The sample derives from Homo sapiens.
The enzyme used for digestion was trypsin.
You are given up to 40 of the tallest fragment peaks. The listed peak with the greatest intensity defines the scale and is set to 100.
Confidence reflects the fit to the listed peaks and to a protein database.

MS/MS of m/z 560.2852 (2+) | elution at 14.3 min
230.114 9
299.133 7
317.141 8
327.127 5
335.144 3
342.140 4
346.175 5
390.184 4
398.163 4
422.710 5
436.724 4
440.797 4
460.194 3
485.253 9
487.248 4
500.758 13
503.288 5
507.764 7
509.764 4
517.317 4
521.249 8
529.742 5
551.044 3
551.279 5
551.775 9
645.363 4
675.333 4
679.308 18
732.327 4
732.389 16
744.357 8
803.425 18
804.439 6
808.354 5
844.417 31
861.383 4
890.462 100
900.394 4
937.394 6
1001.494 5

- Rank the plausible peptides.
  - TQSASEQGLAK (prob. 99%)

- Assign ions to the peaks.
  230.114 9 b2
299.133 7 b3-H2O
317.141 8 b3
327.127 5 unassigned
335.144 3 unassigned
342.140 4 unassigned
346.175 5 unassigned
390.184 4 unassigned
398.163 4 unassigned
422.710 5 unassigned
436.724 4 y9-H2O++
440.797 4 unassigned
460.194 3 unassigned
485.253 9 unassigned
487.248 4 unassigned
500.758 13 y10-H2O++
503.288 5 unassigned
507.764 7 unassigned
509.764 4 y10++
517.317 4 unassigned
521.249 8 unassigned
529.742 5 unassigned
551.044 3 unassigned
551.279 5 precursor-H2O++
551.775 9 precursor-NH3++
645.363 4 y6
675.333 4 unassigned
679.308 18 unassigned
732.327 4 b7
732.389 16 y7
744.357 8 unassigned
803.425 18 y8
804.439 6 unassigned
808.354 5 unassigned
844.417 31 unassigned
861.383 4 unassigned
890.462 100 y9
900.394 4 unassigned
937.394 6 unassigned
1001.494 5 y10-NH3

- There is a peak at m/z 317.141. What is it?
  m/z 317.141 is assigned as b3, that is, the first 3 residues (TQS), charge 1+.

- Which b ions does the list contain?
  b2, b3 and b7.